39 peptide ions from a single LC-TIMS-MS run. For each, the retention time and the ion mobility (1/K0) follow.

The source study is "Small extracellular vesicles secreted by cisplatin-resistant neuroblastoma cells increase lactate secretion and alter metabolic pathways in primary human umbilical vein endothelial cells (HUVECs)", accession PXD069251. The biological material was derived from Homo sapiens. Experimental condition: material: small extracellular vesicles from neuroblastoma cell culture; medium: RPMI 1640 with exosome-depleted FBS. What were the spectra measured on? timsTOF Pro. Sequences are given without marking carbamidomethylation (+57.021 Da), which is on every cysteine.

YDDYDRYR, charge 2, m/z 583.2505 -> 1/K0 0.887, RT 12.1 min
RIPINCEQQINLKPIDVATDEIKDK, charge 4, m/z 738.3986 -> 1/K0 0.960, RT 33.8 min
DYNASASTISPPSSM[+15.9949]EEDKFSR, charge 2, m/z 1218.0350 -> 1/K0 1.211, RT 24.1 min
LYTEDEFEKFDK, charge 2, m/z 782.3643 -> 1/K0 1.050, RT 28.1 min
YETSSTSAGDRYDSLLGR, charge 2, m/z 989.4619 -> 1/K0 1.124, RT 24.4 min
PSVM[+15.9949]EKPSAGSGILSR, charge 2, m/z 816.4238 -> 1/K0 1.058, RT 17.5 min
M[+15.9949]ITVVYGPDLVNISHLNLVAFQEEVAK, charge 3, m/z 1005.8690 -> 1/K0 1.086, RT 55.5 min
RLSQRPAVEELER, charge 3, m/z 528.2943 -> 1/K0 0.801, RT 14.5 min
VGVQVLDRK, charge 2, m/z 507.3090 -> 1/K0 0.845, RT 15.0 min
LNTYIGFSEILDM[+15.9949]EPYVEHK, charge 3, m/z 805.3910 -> 1/K0 0.947, RT 46.7 min
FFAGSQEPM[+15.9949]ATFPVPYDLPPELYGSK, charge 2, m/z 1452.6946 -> 1/K0 1.369, RT 52.4 min
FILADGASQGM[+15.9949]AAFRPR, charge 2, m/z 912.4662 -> 1/K0 1.193, RT 29.5 min
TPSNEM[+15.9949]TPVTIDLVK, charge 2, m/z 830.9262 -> 1/K0 1.044, RT 32.6 min
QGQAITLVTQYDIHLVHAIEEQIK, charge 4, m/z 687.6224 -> 1/K0 0.923, RT 55.7 min
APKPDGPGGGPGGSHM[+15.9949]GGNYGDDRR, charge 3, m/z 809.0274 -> 1/K0 0.887, RT 9.4 min
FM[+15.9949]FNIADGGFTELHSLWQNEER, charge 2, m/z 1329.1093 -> 1/K0 1.281, RT 51.9 min
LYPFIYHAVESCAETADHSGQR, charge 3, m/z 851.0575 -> 1/K0 1.063, RT 33.6 min
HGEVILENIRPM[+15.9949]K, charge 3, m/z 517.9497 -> 1/K0 0.819, RT 19.6 min
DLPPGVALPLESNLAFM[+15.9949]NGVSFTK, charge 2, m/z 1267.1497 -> 1/K0 1.282, RT 54.4 min
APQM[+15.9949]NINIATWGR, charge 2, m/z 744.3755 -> 1/K0 0.983, RT 31.0 min
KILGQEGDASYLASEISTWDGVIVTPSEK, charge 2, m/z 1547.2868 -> 1/K0 1.385, RT 50.6 min
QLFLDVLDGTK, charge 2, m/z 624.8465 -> 1/K0 0.937, RT 45.5 min
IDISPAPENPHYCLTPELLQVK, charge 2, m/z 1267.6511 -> 1/K0 1.273, RT 42.0 min
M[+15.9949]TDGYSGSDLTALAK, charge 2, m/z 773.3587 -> 1/K0 1.019, RT 28.0 min
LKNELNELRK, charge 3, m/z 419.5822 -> 1/K0 0.718, RT 12.6 min
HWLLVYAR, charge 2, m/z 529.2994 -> 1/K0 0.885, RT 30.2 min
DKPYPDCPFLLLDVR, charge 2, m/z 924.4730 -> 1/K0 1.120, RT 47.2 min
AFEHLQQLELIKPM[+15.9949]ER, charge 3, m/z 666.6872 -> 1/K0 0.942, RT 31.1 min
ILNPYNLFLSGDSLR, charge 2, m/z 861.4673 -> 1/K0 1.086, RT 52.9 min
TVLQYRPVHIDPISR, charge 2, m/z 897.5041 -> 1/K0 1.119, RT 27.9 min
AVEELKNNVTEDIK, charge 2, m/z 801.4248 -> 1/K0 1.047, RT 21.6 min
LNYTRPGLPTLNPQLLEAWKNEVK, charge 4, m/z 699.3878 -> 1/K0 0.951, RT 45.6 min
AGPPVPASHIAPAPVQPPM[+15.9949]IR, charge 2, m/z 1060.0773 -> 1/K0 1.183, RT 30.8 min
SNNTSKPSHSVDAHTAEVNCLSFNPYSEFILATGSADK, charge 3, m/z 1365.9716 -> 1/K0 1.109, RT 42.5 min
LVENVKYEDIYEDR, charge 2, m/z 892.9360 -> 1/K0 1.108, RT 26.4 min
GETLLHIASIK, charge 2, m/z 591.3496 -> 1/K0 0.895, RT 28.6 min
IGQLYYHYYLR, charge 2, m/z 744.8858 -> 1/K0 1.039, RT 29.8 min
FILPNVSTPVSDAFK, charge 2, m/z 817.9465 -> 1/K0 1.053, RT 47.2 min
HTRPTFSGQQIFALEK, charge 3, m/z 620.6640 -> 1/K0 0.887, RT 27.7 min